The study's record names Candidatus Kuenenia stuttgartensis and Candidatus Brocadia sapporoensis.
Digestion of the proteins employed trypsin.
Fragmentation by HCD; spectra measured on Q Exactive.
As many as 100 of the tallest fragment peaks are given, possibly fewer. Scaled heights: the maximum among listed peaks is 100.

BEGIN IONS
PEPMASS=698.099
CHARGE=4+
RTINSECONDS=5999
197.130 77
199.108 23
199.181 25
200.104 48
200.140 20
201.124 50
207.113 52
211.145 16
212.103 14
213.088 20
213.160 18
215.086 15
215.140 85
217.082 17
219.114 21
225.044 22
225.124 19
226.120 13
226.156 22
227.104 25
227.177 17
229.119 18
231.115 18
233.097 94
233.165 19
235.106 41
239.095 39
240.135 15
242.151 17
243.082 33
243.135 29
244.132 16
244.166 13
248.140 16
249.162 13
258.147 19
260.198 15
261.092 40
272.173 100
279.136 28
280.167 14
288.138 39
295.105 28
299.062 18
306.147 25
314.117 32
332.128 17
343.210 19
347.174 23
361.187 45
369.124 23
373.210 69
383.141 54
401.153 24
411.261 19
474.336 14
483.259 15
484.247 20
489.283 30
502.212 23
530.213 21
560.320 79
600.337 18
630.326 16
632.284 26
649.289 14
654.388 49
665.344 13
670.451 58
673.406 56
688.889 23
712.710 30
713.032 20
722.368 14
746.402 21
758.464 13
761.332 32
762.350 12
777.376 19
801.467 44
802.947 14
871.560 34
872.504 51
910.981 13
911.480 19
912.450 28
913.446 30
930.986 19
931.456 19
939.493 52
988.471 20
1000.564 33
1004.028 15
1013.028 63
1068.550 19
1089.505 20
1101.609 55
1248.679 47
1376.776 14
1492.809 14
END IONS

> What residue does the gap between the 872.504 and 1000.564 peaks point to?
The gap equals 128.060 and corresponds to glutamine (Q), which has a residue mass of 128.059.

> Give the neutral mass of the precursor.
From (m/z − 1.00728) × 4 we get 2788.367 Da.

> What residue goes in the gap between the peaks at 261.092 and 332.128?
The spacing comes out at 71.036. That corresponds to alanine (A), residue mass 71.037.

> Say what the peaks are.
- 361.187: y3
- 489.283: y4
- 560.320: y5
- 673.406: y6
- 801.467: y7
- 872.504: y8
- 1000.564: y9
- 1101.609: y10
- 1248.679: y11
- 1376.776: y12
- 688.889: y12^2
- 746.402: y13^2
- 802.947: y14^2
- 910.981: y16^2
- 939.493: y17^2
- 1013.028: y18^2
- 261.092: b2
- 332.128: b3
- 930.986: y17-17^2
- 1004.028: y18-18^2
- 1068.550: y19-17^2
- 243.082: b2-18
- 314.117: b3-18
- 401.153: b4-18
- 762.350: b14-18^2
- 233.097: a2
- 288.138: int(ASF-18)
- 306.147: int(ASF)
- 347.174: int(FAQ)
- 911.480: y16^2 13C

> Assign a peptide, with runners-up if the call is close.
EMASFAQFGSELDKFTQAQIAKGER
How sure: 99%

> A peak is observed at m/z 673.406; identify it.
m/z: 673.406 | Ion: y6 | Description: the last 6 residues (IAKGER), charge 1+

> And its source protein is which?
ATP synthase subunit alpha (atpA, Q1Q3H2, Kuenenia stuttgartiensis), residues 391 to 415.

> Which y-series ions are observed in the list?
y3, y4, y5, y6, y7, y8, y9, y10, y11, y12, y13, y14, y16, y17 and y18.